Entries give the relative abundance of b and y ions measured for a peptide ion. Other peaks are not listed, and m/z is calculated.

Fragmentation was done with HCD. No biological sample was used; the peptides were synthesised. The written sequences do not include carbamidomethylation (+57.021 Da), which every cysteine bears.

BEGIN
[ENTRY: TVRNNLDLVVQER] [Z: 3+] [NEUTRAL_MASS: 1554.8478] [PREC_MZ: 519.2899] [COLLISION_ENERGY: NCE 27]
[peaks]
1) 175.119,4 <y1>
2) 201.123,7 <b2>
3) 216.614,1 <y3++>
4) 266.148,8 <y4++>
5) 293.159,4 <b5++>
6) 304.162,5 <y2>
7) 315.682,3 <y5++>
8) 349.701,4 <b6++>
9) 372.224,1 <y6++>
10) 407.214,26 <b7++>
11) 432.220,28 <y3>
12) 463.756,8 <b8++>
13) 513.291,3 <b9++>
14) 531.289,100 <y4>
15) 585.310,24 <b5>
16) 630.357,52 <y5>
17) 678.373,8 <y11++>
18) 698.394,6 <b6>
19) 743.441,30 <y6>
20) 813.421,56 <b7>
21) 858.468,34 <y7>
22) 926.505,39 <b8>
23) 1025.574,10 <b9>
END

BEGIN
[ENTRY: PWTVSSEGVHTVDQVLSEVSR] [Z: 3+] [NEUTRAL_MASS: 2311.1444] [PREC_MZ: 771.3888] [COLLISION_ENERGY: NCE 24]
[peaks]
1) 175.119,3 <y1>
2) 262.151,4 <y2>
3) 284.139,66 <b2>
4) 361.219,2 <y3>
5) 385.187,21 <b3>
6) 484.255,8 <b4>
7) 490.262,3 <y4>
8) 540.759,9 <b10++>
9) 571.287,4 <b5>
10) 577.294,15 <y5>
11) 591.283,10 <b11++>
12) 640.817,6 <b12++>
13) 685.357,14 <y12++>
14) 690.378,20 <y6>
15) 698.331,14 <b13++>
16) 762.360,10 <b14++>
17) 763.402,15 <y14++>
18) 787.362,3 <b7>
19) 789.446,5 <y7>
20) 811.894,10 <b15++>
21) 827.923,3 <y15++>
22) 868.436,5 <b16++>
23) 871.439,10 <y16++>
24) 914.955,40 <y17++>
25) 917.505,11 <y8>
26) 943.452,2 <b9>
27) 964.490,27 <y18++>
28) 1015.013,100 <y19++>
29) 1032.532,13 <y9>
30) 1108.053,17 <y20++>
31) 1131.600,7 <y10>
32) 1232.648,7 <y11>
33) 1369.707,3 <y12>
END

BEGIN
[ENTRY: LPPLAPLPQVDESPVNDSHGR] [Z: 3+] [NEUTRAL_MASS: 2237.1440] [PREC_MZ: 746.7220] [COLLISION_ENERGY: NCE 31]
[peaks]
1) 175.119,23 <y1>
2) 211.144,82 <b2>
3) 232.140,10 <y2>
4) 286.133,6 <y5++>
5) 308.197,15 <b3>
6) 421.281,15 <b4>
7) 441.215,67 <y8++>
8) 456.231,21 <y4>
9) 484.731,21 <y9++>
10) 492.318,61 <b5>
11) 549.252,6 <y10++>
12) 571.258,9 <y5>
13) 589.371,24 <b6>
14) 656.300,16 <y12++>
15) 685.301,25 <y6>
16) 702.455,25 <b7>
17) 768.856,100 <y14++>
18) 825.398,11 <y15++>
19) 873.924,60 <y16++>
20) 881.422,70 <y8>
21) 909.442,30 <y17++>
22) 968.454,34 <y9>
23) 1014.511,88 <y19++>
24) 1097.497,17 <y10>
25) 1212.524,22 <y11>
26) 1311.592,10 <y12>
27) 1536.704,23 <y14>
END

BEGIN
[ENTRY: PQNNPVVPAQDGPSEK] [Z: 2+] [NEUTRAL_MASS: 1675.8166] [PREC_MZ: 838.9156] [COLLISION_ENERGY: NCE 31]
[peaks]
1) 147.113,1 <y1>
2) 226.119,29 <b2>
3) 340.162,16 <b3>
4) 454.204,27 <b4>
5) 460.240,4 <y4>
6) 517.262,21 <y5>
7) 551.257,4 <b5>
8) 632.289,7 <y6>
9) 650.326,9 <b6>
10) 749.394,18 <b7>
11) 760.347,3 <y7>
12) 831.384,5 <y8>
13) 928.437,100 <y9>
14) 1027.505,20 <y10>
15) 1126.574,5 <y11>
16) 1160.569,1 <b11>
17) 1223.627,30 <y12>
18) 1337.670,5 <y13>
19) 1451.713,6 <y14>
END

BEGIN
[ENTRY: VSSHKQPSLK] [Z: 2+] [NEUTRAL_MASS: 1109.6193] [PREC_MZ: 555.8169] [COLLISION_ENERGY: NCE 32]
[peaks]
1) 147.113,99 <y1>
2) 187.108,14 <b2>
3) 260.197,25 <y2>
4) 411.199,20 <b4>
5) 419.251,58 <y7++>
6) 426.222,11 <b8++>
7) 444.282,58 <y4>
8) 462.767,75 <y8++>
9) 482.764,14 <b9++>
10) 506.283,100 <y9++>
11) 539.294,18 <b5>
12) 572.340,17 <y5>
13) 667.352,30 <b6>
14) 700.435,46 <y6>
15) 837.494,13 <y7>
16) 924.526,22 <y8>
17) 964.521,18 <b9>
END

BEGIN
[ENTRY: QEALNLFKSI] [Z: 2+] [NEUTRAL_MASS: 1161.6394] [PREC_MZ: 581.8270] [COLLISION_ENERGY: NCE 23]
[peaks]
1) 132.102,18 <y1>
2) 219.134,79 <y2>
3) 258.108,44 <b2>
4) 329.146,23 <b3>
5) 347.229,70 <y3>
6) 361.216,1 <y6++>
7) 417.758,9 <y7++>
8) 442.230,11 <b4>
9) 453.276,7 <y8++>
10) 472.764,5 <b8++>
11) 494.297,79 <y4>
12) 516.280,35 <b9++>
13) 517.798,1 <y9++>
14) 556.273,11 <b5>
15) 607.381,54 <y5>
16) 669.357,14 <b6>
17) 721.424,100 <y6>
18) 816.425,25 <b7>
19) 834.508,32 <y7>
20) 905.545,70 <y8>
21) 944.520,14 <b8>
22) 1031.552,4 <b9>
23) 1034.588,7 <y9>
END